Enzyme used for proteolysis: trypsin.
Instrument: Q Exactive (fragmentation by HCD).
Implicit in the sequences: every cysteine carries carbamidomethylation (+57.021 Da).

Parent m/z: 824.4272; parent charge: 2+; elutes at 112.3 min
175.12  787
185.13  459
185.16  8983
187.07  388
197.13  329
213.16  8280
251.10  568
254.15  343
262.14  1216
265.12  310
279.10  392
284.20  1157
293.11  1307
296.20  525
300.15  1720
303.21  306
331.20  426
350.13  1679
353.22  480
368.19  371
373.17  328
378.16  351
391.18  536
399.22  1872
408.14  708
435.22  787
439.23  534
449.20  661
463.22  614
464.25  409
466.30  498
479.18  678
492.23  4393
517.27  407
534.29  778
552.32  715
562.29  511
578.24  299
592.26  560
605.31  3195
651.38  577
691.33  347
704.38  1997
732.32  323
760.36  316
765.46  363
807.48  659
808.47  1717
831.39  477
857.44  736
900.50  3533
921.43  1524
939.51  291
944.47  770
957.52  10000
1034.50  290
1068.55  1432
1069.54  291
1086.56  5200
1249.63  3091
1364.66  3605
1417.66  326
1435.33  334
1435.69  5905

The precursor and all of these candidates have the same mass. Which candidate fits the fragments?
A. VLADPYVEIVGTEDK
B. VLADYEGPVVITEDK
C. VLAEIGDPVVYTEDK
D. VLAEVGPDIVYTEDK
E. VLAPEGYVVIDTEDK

It's B: VLADYEGPVVITEDK. The b and y ions that match come to 9 for A, 17 for B, 7 for C, 7 for D and 7 for E.

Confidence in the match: 0.99
Peak identities:
mz,ion
957.52,y9
185.16,a2
213.16,b2
1435.69,y13
1086.56,y10
492.23,y4
1364.66,y12
900.50,y8
605.31,y5
1249.63,y11
704.38,y6
399.22,b4
300.15,int LAD
350.13,int ADY
1068.55,y10-H2O
293.11,int YE
262.14,y2
284.20,b3
534.29,a5
944.47,b9
408.14,int DYE
479.18,int ADYE
463.22,int LADY
251.10,int DY-CO
391.18,y3
296.20,int PVV
562.29,b5
353.22,int GPVV
185.13,int LA
279.10,int DY
187.07,int AD
691.33,b6
254.15,int GPV
197.13,int PV
373.17,y3-H2O
265.12,int YE-CO
1069.54,y10-NH3
939.51,y9-H2O